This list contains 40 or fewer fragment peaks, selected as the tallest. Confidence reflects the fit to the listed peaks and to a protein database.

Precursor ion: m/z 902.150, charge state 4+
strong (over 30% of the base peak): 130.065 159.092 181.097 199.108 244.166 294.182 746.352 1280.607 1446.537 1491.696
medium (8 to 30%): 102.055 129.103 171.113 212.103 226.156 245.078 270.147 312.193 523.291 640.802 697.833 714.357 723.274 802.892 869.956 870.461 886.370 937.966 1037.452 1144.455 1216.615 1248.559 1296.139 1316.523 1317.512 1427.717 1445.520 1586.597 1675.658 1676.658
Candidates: {"KPEDWDDEEDGEWTAPTIPNPEYM(ox)GEWKPK": 0.90}
Share of listed intensity explained: 76%
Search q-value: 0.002
Measured neutral mass: 3604.571 Da
Annotation: 159.092 [imm. W]; 1491.696 [y12]; 746.352 [y12 2+]; 199.108 [int. PT]; 181.097 [int. PT-H2O]; 294.182 [int. PTI-H2O]; 244.166 [y2]; 1280.607 [y10]; 129.103 [y1-H2O]; 212.103 [int. PN]; 312.193 [int. PTI]; 1445.520 [b12]; 640.802 [y10 2+]; 102.055 [imm. E]; 802.892 [y13 2+]; 171.113 [int. PT-CO]; 245.078 [int. ED]; 523.291 [int. PTIPN]; 1144.455 [b9]; 714.357 [y12-CH4SO 2+]; 886.370 [b7]; 226.156 [b2]; 723.274 [b12 2+]; 697.833 [y11 2+]; 270.147 [int. TAP]

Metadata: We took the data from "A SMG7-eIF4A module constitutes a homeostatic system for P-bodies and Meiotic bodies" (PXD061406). Material from Arabidopsis thaliana was analysed. Anti-Myc immunoprecipitation, 1D SDS-PAGE, 30 gel bands per lane, in-gel trypsin digestion, nanoLC (C18, 1-80% ACN gradient) on Orbitrap Elite, data-dependent HCD. Cleavage enzyme: trypsin. Fragmentation was carried out by HCD, with LTQ Orbitrap Elite as the instrument.